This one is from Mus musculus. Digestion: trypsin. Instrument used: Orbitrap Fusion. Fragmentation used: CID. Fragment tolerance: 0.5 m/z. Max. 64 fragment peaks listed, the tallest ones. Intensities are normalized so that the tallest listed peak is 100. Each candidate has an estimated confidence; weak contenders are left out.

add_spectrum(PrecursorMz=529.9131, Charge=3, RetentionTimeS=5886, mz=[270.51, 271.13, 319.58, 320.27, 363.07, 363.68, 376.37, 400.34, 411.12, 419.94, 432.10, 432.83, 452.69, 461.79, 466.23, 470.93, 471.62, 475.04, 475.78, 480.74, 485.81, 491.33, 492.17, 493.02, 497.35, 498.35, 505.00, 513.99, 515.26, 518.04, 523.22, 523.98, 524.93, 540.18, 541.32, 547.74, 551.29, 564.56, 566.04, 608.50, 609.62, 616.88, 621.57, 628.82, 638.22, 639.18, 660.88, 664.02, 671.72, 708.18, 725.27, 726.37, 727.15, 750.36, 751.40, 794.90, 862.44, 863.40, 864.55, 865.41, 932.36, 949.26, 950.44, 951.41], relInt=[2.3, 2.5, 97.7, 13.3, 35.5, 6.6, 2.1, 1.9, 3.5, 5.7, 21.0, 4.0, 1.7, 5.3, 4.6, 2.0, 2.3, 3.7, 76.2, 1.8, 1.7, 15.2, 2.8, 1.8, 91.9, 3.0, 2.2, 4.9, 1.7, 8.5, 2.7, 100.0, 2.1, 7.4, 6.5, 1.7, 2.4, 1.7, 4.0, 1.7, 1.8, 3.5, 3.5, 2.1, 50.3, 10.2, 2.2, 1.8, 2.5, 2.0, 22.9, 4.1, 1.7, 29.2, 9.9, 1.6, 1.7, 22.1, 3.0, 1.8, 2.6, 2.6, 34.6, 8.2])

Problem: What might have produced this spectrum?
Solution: (+229.16)-EFDELSPS(+79.97)AQR
Chance of being right: 99%

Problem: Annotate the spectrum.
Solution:
  523.98 p-H2O 3+
  319.58 y5 2+
  497.35 p-H3PO4 3+
  475.78 b6 2+
  638.22 y5
  363.07 y6 2+
  950.44 b6
  750.36 b4
  725.27 y6
  863.40 b5
  432.10 b5 2+
  639.18 y5 isotope
  751.40 b4 isotope
  951.41 b6 isotope
  540.18 y5-H3PO4
  726.37 y6 isotope
  864.55 b5 isotope
  523.22 y4-H2O

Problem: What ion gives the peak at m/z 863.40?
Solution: Peak at m/z 863.40, assigned b5: the first 5 residues (EFDEL), charge 1+.